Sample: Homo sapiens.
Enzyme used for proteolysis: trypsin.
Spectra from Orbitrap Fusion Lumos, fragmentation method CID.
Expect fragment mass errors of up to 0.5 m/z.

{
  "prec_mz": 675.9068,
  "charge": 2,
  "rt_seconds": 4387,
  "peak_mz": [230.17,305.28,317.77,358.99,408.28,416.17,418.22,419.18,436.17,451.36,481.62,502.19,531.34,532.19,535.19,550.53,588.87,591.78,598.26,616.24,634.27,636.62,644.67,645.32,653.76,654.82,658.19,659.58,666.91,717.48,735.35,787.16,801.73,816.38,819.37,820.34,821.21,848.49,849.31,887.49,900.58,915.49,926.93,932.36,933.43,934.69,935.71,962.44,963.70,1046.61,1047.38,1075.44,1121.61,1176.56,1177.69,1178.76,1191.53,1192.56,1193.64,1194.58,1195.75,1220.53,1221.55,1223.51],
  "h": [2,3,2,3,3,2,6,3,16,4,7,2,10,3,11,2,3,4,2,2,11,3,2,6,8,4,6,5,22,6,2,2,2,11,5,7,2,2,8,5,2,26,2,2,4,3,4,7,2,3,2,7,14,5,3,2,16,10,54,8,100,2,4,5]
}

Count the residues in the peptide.
A total of 9 residues.

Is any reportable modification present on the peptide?
Yes. Modification list: a TMTpro tag on the N-terminus.

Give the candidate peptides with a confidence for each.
{"[TMTpro]-MVVTNLLTR": "confident"}

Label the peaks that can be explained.
ion	m/z
y7	816.38
y8	915.49
b1	436.17
b2	535.19
b3	634.27
b4	735.35
b5	849.31
b6	962.44
b7	1075.44
b8	1176.56
y5-H2O	598.26
a1	408.28
prec-H2O²⁺	666.91
b8 13C	1177.69

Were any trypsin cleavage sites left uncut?
No missed cleavages.

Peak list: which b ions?
b1, b2, b3, b4, b5, b6, b7 and b8.